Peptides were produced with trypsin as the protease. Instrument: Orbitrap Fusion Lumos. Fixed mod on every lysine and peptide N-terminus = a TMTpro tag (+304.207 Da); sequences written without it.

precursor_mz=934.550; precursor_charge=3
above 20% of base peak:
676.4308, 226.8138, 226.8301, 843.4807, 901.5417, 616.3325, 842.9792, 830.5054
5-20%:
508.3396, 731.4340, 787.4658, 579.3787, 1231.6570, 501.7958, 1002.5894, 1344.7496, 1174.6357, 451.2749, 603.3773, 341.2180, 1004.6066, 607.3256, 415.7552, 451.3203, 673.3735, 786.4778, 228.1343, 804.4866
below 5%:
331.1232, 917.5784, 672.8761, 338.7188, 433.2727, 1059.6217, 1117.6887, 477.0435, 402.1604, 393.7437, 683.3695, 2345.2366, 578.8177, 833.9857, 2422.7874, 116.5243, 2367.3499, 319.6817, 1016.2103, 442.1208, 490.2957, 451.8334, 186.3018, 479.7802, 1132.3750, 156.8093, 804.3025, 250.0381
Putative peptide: QGIQVATGDGILNLLSLQPAGK
Confidence: near certain
Next best: nothing close
Modified residues: only the fixed ones; Molecular formula: C112[13C]14H215N29[15N]4O37; Monoisotopic mass: 2800.6308 Da; Intensity explained: 56%; Precursor neutral mass: 2800.628 Da; Order taken from the database: L12-L14
Marked peaks: 228.1343 is int(QV) | 331.1232 is int(TGDG) | 338.7188 is y4++ | 341.2180 is int(IQV) | 433.2727 is b1 | 451.3203 is y1 | 490.2957 is b2 | 508.3396 is y2 | 579.3787 is y3 | 603.3773 is b3 | 676.4308 is y4 | 731.4340 is b4 | 787.4658 is y5-NH3 | 804.4866 is y5 | 830.5054 is b5 | 901.5417 is b6 | 917.5784 is y6 | 1002.5894 is b7 | 1004.6066 is y7 | 1059.6217 is b8 | 1117.6887 is y8 | 1174.6357 is b9 | 1231.6570 is b10 | 1344.7496 is b11